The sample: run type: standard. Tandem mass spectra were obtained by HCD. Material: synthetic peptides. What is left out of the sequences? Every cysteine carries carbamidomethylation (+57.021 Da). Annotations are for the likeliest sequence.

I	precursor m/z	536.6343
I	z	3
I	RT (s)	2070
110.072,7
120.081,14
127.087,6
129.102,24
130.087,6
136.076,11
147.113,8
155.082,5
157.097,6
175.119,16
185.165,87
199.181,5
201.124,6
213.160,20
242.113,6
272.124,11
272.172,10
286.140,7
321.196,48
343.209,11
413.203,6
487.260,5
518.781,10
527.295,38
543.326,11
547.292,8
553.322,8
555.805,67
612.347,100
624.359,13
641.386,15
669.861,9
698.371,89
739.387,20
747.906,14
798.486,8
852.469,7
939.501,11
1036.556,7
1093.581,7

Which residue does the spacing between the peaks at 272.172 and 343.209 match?
The spacing comes out at 71.037. That corresponds to alanine (A), residue mass 71.037.

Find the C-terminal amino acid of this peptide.
Arginine, written R.

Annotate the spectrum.
175.119  y1
272.172  y2
343.209  y3
641.386  y6
321.196  y6²⁺
527.295  y10²⁺
555.805  y11²⁺
612.347  y12²⁺
669.861  y13²⁺
698.371  y14²⁺
747.906  y15²⁺
213.160  b2
553.322  y5-NH3
624.359  y6-NH3
939.501  y9-NH3
1036.556  y10-NH3
518.781  y10-NH3²⁺
1093.581  y11-NH3
547.292  y11-NH3²⁺
185.165  a2
127.087  int. GP-CO
129.102  int. VG-CO
155.082  int. GP
157.097  int. VG
201.124  int. SL
242.113  int. GPS
272.124  int. VGD
286.140  int. GDL
413.203  int. PSLD

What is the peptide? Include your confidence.
LVGDLGPSLDAARAPR 99%